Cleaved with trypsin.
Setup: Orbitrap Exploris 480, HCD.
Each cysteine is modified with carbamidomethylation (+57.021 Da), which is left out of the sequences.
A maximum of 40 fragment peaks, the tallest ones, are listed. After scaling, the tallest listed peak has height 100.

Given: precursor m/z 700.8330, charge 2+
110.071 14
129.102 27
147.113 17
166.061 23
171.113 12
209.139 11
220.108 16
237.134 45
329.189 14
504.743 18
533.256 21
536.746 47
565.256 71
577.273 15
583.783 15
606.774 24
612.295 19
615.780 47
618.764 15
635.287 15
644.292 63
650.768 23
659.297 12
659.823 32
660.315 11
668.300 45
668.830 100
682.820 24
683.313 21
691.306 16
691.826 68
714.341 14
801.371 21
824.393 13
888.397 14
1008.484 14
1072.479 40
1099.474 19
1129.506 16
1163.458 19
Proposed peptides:
  IGTGPSSSHTM(+15.99)GPR (prob. 0.99)
Modified residues: oxidation on M11; Theoretical neutral mass: 1399.6514 Da; Precursor error: +0.0 ppm; Share of listed intensity explained: 52%; Cleavages seen: 8 of 13; Measured neutral mass: 1399.651 Da
Fragment annotation: 329.189 y3, 577.273 y5, 714.341 y6, 801.371 y7, 888.397 y8, 615.780 y12^2+, 644.292 y13^2+, 171.113 b2, 824.393 b9, 1072.479 b11, 536.746 b11^2+, 1129.506 b12, 565.256 b12^2+, 1008.484 y10-CH4SO, 583.783 y12-CH4SO^2+, 606.774 y12-H2O^2+, 612.295 y13-CH4SO^2+, 635.287 y13-H2O^2+, 691.826 precursor-H2O^2+, 110.071 Imm-H